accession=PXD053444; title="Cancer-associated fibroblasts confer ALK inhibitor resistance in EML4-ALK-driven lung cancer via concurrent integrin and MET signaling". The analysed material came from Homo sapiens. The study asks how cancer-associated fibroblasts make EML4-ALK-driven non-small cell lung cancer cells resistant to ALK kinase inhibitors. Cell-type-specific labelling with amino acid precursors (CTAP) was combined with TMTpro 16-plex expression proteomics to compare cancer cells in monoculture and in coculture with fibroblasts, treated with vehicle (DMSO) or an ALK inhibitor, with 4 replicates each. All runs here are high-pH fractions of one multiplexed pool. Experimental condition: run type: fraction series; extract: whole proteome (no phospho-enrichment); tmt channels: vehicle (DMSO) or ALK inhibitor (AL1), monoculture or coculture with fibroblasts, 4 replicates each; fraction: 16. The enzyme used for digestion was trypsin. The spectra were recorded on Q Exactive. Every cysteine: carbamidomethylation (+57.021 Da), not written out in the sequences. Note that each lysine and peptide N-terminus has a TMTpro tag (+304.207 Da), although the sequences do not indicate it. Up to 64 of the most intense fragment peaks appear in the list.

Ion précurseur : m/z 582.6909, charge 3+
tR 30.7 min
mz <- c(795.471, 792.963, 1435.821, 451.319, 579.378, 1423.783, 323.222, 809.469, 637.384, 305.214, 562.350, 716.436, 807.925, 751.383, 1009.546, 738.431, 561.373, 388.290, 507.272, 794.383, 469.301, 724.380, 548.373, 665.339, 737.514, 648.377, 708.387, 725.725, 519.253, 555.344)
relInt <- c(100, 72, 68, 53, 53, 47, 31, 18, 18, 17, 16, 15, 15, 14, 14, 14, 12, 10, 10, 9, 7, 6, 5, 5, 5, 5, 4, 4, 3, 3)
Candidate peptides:
1. KAEATGEK | 99%
Modifications: only the fixed ones; Elemental formula: C58[13C]21H135N13[15N]6O23; Error: +0.2 ppm; Explained intensity: 26%; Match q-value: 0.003; Neutral mass: 1745.051 Da; Residues the ladder does not order: A2-E3, G6-E7
Marked peaks: 451.319 y1+, 637.384 y3+, 738.431 y4+, 809.469 y5+, 1009.546 y7+, 737.514 b1+, 469.301 b3++, 555.344 b5++, 648.377 b7++, 562.350 y2-H2O+, 305.214 tag ion